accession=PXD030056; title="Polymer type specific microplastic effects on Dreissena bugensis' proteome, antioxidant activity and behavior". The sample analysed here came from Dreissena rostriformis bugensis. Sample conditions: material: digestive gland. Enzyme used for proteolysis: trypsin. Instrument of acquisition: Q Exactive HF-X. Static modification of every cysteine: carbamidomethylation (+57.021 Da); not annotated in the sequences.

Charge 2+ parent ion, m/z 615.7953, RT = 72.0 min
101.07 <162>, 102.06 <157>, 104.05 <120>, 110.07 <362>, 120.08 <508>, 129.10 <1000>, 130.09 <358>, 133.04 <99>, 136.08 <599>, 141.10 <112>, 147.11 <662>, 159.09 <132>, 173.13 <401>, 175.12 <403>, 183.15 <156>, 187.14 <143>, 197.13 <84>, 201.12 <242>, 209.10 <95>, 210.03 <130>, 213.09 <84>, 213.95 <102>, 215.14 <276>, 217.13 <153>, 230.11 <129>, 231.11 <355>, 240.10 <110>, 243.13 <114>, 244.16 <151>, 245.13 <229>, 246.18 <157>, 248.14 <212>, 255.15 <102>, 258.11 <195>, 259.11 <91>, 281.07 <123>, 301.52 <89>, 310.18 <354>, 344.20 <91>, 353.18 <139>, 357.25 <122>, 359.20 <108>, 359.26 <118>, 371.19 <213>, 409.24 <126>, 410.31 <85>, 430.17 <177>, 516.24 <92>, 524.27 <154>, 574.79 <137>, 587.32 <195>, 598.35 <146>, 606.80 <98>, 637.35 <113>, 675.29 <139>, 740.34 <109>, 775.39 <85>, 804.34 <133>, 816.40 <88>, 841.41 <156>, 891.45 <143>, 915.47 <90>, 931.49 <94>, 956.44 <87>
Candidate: QFNGM[Oxidation]IDVYK
Match probability: 99%
Modified residues: oxidation on M5 | Chemical formula: C55H83N13O17S | Bond coverage: 6 of 9 | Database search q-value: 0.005 | Observed mass: 1229.576 Da | Stretches of unproven order: Q1-N3, G4-M5
Explained peaks:
ion	m/z
a1	101.07
imm(M)	104.05
imm(F)	120.08
y1-H2O	129.10
y1-NH3	130.09
imm(Y)	136.08
y1	147.11
a2	248.14
b2-NH3	259.11
y2	310.18
y3	409.24
b4-NH3	430.17
y4	524.27
y5	637.35
b7-H2O	804.34
y7	841.41